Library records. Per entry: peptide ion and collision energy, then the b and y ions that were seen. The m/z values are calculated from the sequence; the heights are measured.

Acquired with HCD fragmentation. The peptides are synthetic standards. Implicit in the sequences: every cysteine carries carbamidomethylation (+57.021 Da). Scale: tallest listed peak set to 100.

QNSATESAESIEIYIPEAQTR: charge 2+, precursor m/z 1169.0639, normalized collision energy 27
175.119, 2% (y1); 243.109, 3% (b2);
276.167, 1% (y2); 330.141, 2% (b3);
401.178, 2% (b4); 404.225, 4% (y3);
475.262, 5% (y4); 502.226, 1% (b5);
604.305, 2% (y5); 631.268, 3% (b6);
701.358, 100% (y6); 718.300, 1% (b7);
789.337, 2% (b8); 814.442, 23% (y7);
918.380, 6% (b9); 977.505, 34% (y8);
1005.412, 3% (b10); 1090.589, 12% (y9);
1118.496, 3% (b11); 1219.632, 25% (y10);
1247.539, 4% (b12); 1332.716, 8% (y11);
1360.623, 5% (b13); 1419.748, 14% (y12);
1523.686, 3% (b14); 1548.790, 8% (y13);
1619.828, 6% (y14); 1636.770, 4% (b15);
1706.859, 8% (y15); 1835.902, 2% (y16);
1936.950, 3% (y17)

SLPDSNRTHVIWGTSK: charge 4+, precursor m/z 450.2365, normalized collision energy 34
147.113, 89% (y1); 201.123, 62% (b2);
234.145, 40% (y2); 335.193, 15% (y3);
392.214, 54% (y4); 464.256, 7% (y8^2);
533.274, 82% (y14^3); 578.293, 100% (y5);
691.377, 61% (y6); 693.368, 50% (y12^2);
750.881, 84% (y13^2); 790.446, 16% (y7)

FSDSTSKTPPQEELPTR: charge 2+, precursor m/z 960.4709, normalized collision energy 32
175.119, 2% (y1); 235.108, 2% (b2);
350.135, 5% (b3); 373.219, 7% (y3);
437.167, 3% (b4); 485.254, 1% (y8^2);
486.303, 7% (y4); 533.780, 9% (y9^2);
538.214, 2% (b5); 615.346, 4% (y5);
625.246, 1% (b6); 648.351, 2% (y11^2);
691.867, 1% (y12^2); 742.391, 1% (y13^2);
744.389, 2% (y6); 753.341, 6% (b7);
785.907, 4% (y14^2); 843.421, 2% (y15^2);
854.389, 26% (b8); 872.447, 2% (y7);
886.937, 2% (y16^2); 969.500, 9% (y8);
1066.553, 100% (y9); 1167.600, 30% (y10);
1295.695, 7% (y11); 1305.596, 1% (b12);
1382.727, 8% (y12); 1434.638, 1% (b13);
1483.775, 2% (y13); 1547.722, 1% (b14);
1570.807, 1% (y14); 1685.834, 1% (y15)

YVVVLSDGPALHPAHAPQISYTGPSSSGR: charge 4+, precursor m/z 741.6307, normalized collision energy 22
136.073, 18% (imm. Y); 175.119, 1% (y1);
232.140, 1% (y2); 263.139, 100% (b2);
295.648, 8% (y6^2); 319.172, 1% (y3);
324.159, 4% (y7^2); 362.207, 52% (b3);
374.683, 5% (y8^2); 406.204, 1% (y4);
456.215, 2% (y9^2); 461.276, 25% (b4);
493.237, 1% (y5); 499.731, 1% (y10^2);
556.273, 1% (y11^2); 574.360, 14% (b5);
590.289, 15% (y6); 617.303, 1% (y18^3);
618.328, 1% (b18^3); 626.340, 1% (b12^2);
647.311, 16% (y7); 656.023, 1% (b19^3);
661.392, 3% (b6); 668.828, 11% (y13^2);
685.034, 2% (b20^3); 704.347, 4% (y14^2);
711.027, 2% (y21^3); 730.035, 16% (y22^3);
739.388, 1% (b21^3); 748.358, 14% (y8);
768.377, 11% (y23^3); 773.071, 2% (b22^3);
776.419, 2% (b7); 778.915, 1% (b15^2);
797.388, 51% (y24^3); 814.433, 1% (b16^2);
835.082, 60% (y25^3); 856.921, 5% (y17^2);
868.105, 45% (y26^3); 901.128, 73% (y27^3);
911.422, 5% (y9); 925.451, 3% (y18^2);
926.989, 1% (b18^2); 934.151, 2% (y28^3);
998.454, 5% (y10); 1027.047, 1% (b20^2);
1066.038, 1% (y21^2); 1094.548, 2% (y22^2);
1108.579, 1% (b21^2); 1111.538, 1% (y11);
1152.062, 1% (y23^2); 1159.102, 1% (b22^2);
1187.613, 1% (b23^2); 1195.578, 2% (y24^2);
1252.120, 1% (y25^2); 1336.649, 1% (y13)

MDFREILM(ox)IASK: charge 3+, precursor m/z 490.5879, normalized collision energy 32
147.113, 25% (y1); 234.145, 52% (y2);
247.075, 15% (b2); 283.154, 2% (y5^2);
305.182, 43% (y3); 339.696, 4% (y6^2);
340.147, 7% (b5^2); 396.689, 3% (b6^2);
418.266, 30% (y4); 526.749, 3% (b8^2);
538.810, 9% (y9^2); 550.244, 3% (b4);
565.301, 32% (y5); 612.344, 73% (y10^2);
669.858, 100% (y11^2); 678.385, 17% (y6);
679.287, 27% (b5); 791.470, 2% (y7);
792.371, 30% (b6); 905.455, 15% (b7);
920.512, 4% (y8); 1052.490, 7% (b8)

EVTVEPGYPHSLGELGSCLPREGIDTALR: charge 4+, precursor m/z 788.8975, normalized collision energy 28
175.119, 6% (y1); 229.118, 20% (b2);
330.166, 17% (b3); 429.234, 4% (b4);
460.288, 15% (y4); 558.277, 2% (b5);
564.312, 3% (y10^2); 620.854, 1% (y11^2);
700.869, 3% (y12^2); 727.708, 5% (y20^3);
744.385, 3% (y13^2); 760.058, 35% (y21^3);
772.896, 11% (y14^2); 814.413, 6% (y22^3);
829.438, 9% (y15^2); 833.410, 5% (b16^2);
833.420, 5% (y23^3); 860.092, 4% (b24^3);
865.771, 100% (y24^3); 893.959, 3% (y16^2);
908.785, 10% (y25^3); 922.470, 20% (y17^2);
941.808, 3% (y26^3); 975.491, 9% (y27^3);
979.012, 10% (y18^2); 1022.528, 25% (y19^2);
1091.058, 5% (y20^2); 1139.584, 30% (y21^2);
1249.626, 2% (y23^2); 1298.153, 5% (y24^2)

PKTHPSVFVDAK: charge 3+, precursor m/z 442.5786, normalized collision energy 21
147.113, 19% (y1); 218.150, 80% (y2);
226.155, 7% (b2); 232.634, 4% (b4^2);
324.677, 15% (b6^2); 333.177, 5% (y3);
374.211, 10% (b7^2); 431.737, 100% (y8^2);
432.245, 40% (y4); 447.745, 7% (b8^2);
464.262, 42% (b4); 497.279, 5% (b9^2);
550.790, 11% (y10^2); 554.793, 90% (b10^2);
579.314, 13% (y5); 614.838, 18% (y11^2);
678.382, 10% (y6); 747.415, 6% (b7)

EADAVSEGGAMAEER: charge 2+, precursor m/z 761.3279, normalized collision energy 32
175.119, 7% (y1); 201.087, 3% (b2);
304.162, 9% (y2); 316.114, 19% (b3);
387.151, 21% (b4); 433.204, 3% (y3);
486.219, 6% (b5); 504.241, 6% (y4);
518.722, 1% (y10^2); 568.256, 1% (y11^2);
573.251, 1% (b6); 635.282, 7% (y5);
702.294, 1% (b7); 763.340, 11% (y7);
820.362, 42% (y8); 887.374, 1% (b10);
949.404, 21% (y9); 1018.415, 4% (b11);
1036.436, 100% (y10); 1135.505, 19% (y11);
1206.542, 5% (y12); 1321.569, 4% (y13)

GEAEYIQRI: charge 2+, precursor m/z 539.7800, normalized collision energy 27
132.102, 14% (y1); 187.071, 48% (b2);
258.108, 37% (b3); 288.203, 12% (y2);
387.151, 13% (b4); 416.262, 35% (y3);
529.346, 53% (y4); 692.409, 100% (y5);
821.452, 44% (y6); 892.489, 49% (y7)

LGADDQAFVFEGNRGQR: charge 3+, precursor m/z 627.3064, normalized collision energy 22
171.113, 31% (b2); 175.119, 2% (y1);
242.150, 13% (b3); 344.186, 3% (y6^2);
357.177, 12% (b4); 472.204, 6% (b5);
482.241, 9% (y8^2); 531.776, 10% (y9^2);
600.262, 4% (b6); 605.310, 27% (y10^2);
640.828, 37% (y11^2); 671.299, 2% (b7);
704.858, 24% (y12^2); 762.371, 33% (y13^2);
818.368, 1% (b8); 819.885, 53% (y14^2);
855.403, 57% (y15^2); 883.914, 100% (y16^2)

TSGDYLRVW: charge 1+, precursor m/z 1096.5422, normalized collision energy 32
304.166, 3% (y2); 361.135, 9% (b4);
460.267, 4% (y3); 524.199, 8% (b5);
573.351, 4% (y4); 637.283, 5% (b6);
736.414, 100% (y5); 793.384, 39% (b7);
892.452, 17% (b8); 908.462, 2% (y7);
995.495, 3% (y8)

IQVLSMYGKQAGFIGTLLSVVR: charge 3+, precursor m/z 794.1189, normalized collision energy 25
175.119, 6% (y1); 242.150, 54% (b2);
274.187, 5% (y2); 341.218, 41% (b3);
373.256, 6% (y3); 454.302, 14% (b4);
460.288, 23% (y4); 479.308, 7% (y9^2);
552.842, 2% (y10^2); 573.372, 34% (y5);
574.810, 4% (b10^2); 610.329, 4% (b11^2);
638.840, 10% (b12^2); 672.375, 7% (b6);
686.456, 12% (y6); 712.374, 29% (b13^2);
744.948, 3% (y14^2); 768.916, 12% (b14^2);
773.459, 16% (y15^2); 787.504, 18% (y7);
797.427, 7% (b15^2); 835.438, 5% (b7);
844.525, 100% (y8); 847.950, 10% (b16^2);
854.991, 16% (y16^2); 904.492, 4% (b17^2);
920.511, 9% (y17^2); 957.609, 24% (y9);
964.027, 33% (y18^2); 1020.555, 32% (b9);
1020.569, 32% (y19^2); 1070.103, 50% (y20^2);
1104.678, 4% (y10); 1134.133, 3% (y21^2);
1161.699, 9% (y11); 1219.650, 3% (b11);
1232.736, 3% (y12); 1276.672, 7% (b12);
1423.740, 11% (b13)

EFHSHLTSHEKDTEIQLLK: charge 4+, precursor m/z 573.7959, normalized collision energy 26
147.113, 37% (y1); 260.197, 12% (y2);
277.118, 9% (b2); 307.715, 3% (y5^2);
319.638, 4% (b5^2); 373.281, 11% (y3);
376.180, 10% (b6^2); 414.177, 11% (b3);
426.704, 9% (b7^2); 445.214, 6% (b11^3);
451.917, 9% (y11^3); 470.220, 2% (b8^2);
483.557, 3% (b12^3); 501.340, 25% (y4);
514.611, 10% (y13^3); 544.322, 7% (y9^2);
552.305, 32% (y14^3); 603.270, 4% (b10^2);
608.843, 11% (y10^2); 614.424, 30% (y5);
627.002, 45% (y16^3); 638.268, 15% (b5);
640.634, 13% (b16^3); 672.688, 100% (y17^3);
677.372, 20% (y11^2); 678.329, 10% (b17^3);
716.024, 3% (b18^3); 720.888, 40% (y12^2);
721.711, 12% (y18^3); 724.831, 3% (b12^2);
743.466, 11% (y6); 771.412, 44% (y13^2);
827.954, 13% (y14^2); 839.876, 7% (b14^2);
844.514, 12% (y7); 896.418, 7% (b15^2);
959.541, 15% (y8); 1016.990, 3% (b17^2)